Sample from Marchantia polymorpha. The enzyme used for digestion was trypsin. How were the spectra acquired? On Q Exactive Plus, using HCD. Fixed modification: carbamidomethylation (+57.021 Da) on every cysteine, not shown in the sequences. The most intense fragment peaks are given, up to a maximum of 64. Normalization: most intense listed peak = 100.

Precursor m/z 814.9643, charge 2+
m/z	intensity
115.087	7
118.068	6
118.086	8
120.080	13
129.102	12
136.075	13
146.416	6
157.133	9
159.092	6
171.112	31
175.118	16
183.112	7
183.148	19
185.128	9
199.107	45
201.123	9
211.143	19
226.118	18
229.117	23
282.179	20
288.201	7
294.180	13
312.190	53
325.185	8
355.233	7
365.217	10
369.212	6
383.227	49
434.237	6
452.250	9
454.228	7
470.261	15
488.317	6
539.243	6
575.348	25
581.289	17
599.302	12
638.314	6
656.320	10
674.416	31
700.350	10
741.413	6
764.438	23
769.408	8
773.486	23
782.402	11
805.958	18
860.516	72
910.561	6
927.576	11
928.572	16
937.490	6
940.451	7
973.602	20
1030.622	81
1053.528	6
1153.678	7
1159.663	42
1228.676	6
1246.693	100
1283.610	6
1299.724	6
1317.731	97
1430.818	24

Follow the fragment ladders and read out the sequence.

Taking the precursor at m/z 814.9643 with its charge of 2+, we get a neutral mass of 1627.914 Da.

The y series goes from the C-terminus, and its starting value is water plus a proton (19.018):
y1 175.118: +156.100 = R
y2 288.201: +113.083 = L/I
y4 488.317: +200.116 = a gap that fits L/I + S, or T + V (order open)
y5 575.348: +87.031 = S
y6 674.416: +99.068 = V
y7 773.486: +99.070 = V
y8 860.516: +87.030 = S
y9 973.602: +113.086 = L/I
y10 1030.622: +57.020 = G
y11 1159.663: +129.041 = E
y12 1246.693: +87.030 = S
y13 1317.731: +71.038 = A
y14 1430.818: +113.087 = L/I
Step from the last y ion to MH+: 198.10 = a gap that fits P + T (order open)

b series from the N-terminal end, starting value H+ (1.007):
b2 199.107: +198.100 = a gap that fits P + T (order open)
b3 312.190: +113.083 = L/I
b4 383.227: +71.037 = A
b5 470.261: +87.034 = S
b6 599.302: +129.041 = E
b7 656.320: +57.018 = G
b8 769.408: +113.088 = L/I

Reading, N- to C-terminus: [198.100 Da]LASEGLSVVS[200.116 Da]LR (unresolved stretches are given as masses). Leu and Ile weigh the same, so both are written L.

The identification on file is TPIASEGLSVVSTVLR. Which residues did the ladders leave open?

198.100 Da is TP, whose residues add up to 198.100.
200.116 Da is TV, whose residues add up to 200.116.
Calculated mass 1627.914 Da; observed 1627.914 Da.

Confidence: 99%
Fragment assignments:
- 175.118: y1 +R
- 288.201: y2 +L
- 488.317: y4 +TV
- 575.348: y5 +S
- 674.416: y6 +V
- 773.486: y7 +V
- 860.516: y8 +S
- 973.602: y9 +L
- 1030.622: y10 +G
- 1159.663: y11 +E
- 1246.693: y12 +S
- 1317.731: y13 +A
- 1430.818: y14 +I
- 764.438: y15^2 +P
- 199.107: b2 +TP
- 312.190: b3 +I
- 383.227: b4 +A
- 470.261: b5 +S
- 599.302: b6 +E
- 656.320: b7 +G
- 769.408: b8 +L
- 1228.676: y12-H2O
- 1299.724: y13-H2O
- 294.180: b3-H2O
- 365.217: b4-H2O
- 452.250: b5-H2O
- 581.289: b6-H2O
- 638.314: b7-H2O
- 937.490: b10-H2O
- 171.112: a2
- 355.233: a4
- 741.413: a8
- 805.958: p-H2O^2
- 157.133: IA-CO internal
- 183.112: LS-H2O internal
- 183.148: PI-CO internal
- 185.128: IA internal
- 201.123: LS internal
- 211.143: PI internal
- 282.179: PIA internal
- 369.212: PIAS internal